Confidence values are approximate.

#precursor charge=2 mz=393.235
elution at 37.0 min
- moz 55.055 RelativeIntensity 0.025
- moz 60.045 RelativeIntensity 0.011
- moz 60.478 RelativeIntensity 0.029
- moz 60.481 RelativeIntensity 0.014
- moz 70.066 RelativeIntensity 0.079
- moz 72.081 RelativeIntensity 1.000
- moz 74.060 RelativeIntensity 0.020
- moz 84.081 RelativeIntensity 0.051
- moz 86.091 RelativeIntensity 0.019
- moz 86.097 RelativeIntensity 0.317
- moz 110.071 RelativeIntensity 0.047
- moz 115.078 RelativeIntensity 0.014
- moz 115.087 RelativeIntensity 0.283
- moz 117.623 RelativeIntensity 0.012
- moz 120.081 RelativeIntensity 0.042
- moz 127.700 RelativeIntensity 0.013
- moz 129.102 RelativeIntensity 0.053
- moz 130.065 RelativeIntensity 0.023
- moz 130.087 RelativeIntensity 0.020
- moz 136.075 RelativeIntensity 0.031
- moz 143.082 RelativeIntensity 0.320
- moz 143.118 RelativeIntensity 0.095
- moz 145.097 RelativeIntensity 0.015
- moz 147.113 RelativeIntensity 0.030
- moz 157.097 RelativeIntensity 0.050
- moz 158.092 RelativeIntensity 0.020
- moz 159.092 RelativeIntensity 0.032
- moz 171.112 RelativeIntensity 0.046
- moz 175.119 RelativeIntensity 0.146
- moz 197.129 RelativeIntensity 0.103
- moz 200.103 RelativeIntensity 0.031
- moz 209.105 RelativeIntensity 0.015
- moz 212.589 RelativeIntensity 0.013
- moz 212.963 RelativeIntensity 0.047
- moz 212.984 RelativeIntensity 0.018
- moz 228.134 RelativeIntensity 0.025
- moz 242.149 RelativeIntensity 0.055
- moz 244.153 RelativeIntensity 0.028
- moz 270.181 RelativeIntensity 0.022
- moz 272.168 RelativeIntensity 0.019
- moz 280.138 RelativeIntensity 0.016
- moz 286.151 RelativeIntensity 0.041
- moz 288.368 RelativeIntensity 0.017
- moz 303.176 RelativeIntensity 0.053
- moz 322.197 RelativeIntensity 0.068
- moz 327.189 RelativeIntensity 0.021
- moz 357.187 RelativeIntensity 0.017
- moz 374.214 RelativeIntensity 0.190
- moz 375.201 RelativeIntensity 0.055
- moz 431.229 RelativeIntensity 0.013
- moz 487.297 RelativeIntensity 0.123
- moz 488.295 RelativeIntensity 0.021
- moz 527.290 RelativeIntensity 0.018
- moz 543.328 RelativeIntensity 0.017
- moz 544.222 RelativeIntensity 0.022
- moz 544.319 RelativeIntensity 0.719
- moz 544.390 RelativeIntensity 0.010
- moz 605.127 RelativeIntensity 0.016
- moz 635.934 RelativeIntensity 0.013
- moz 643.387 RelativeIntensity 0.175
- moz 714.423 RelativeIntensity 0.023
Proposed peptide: AAVGLAQR (confidence 99%)
PTMs: none
Molecular formula: C33H60N12O10
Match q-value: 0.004
Source protein: Medium-chain specific acyl-CoA dehydrogenase, mitochondrial (ACADM, Q3SZB4)
Organism: Bos taurus
Measured neutral mass: 784.455 Da
Peptide ends: one end was not made by the enzyme
Order not shown by the fragments: none
Peak annotations: 72.081 (imm(V)), 544.319 (y5), 143.082 (b2), 86.097 (imm(L/I)), 115.087 (a2), 374.214 (y3), 643.387 (y6), 175.119 (y1), 487.297 (y4), 143.118 (int AV-CO), 322.197 (y6^2+), 242.149 (b3), 129.102 (int VG-CO), 303.176 (y2), 157.097 (int VG), 171.112 (int AV), 286.151 (y2-NH3), 200.103 (int AQ), 244.153 (y4^2+), 228.134 (int AVG), 714.423 (y7), 270.181 (int VGL), 158.092 (y1-NH3), 527.290 (y5-NH3), 357.187 (y3-NH3)

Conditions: Taxon: Bos taurus. The sample: strain: German Holstein; material: kidney cortex and medulla; medium: total mixed ration, 15% crude protein. The protein sample was treated with trypsin for digestion. MS/MS acquired on Q Exactive HF.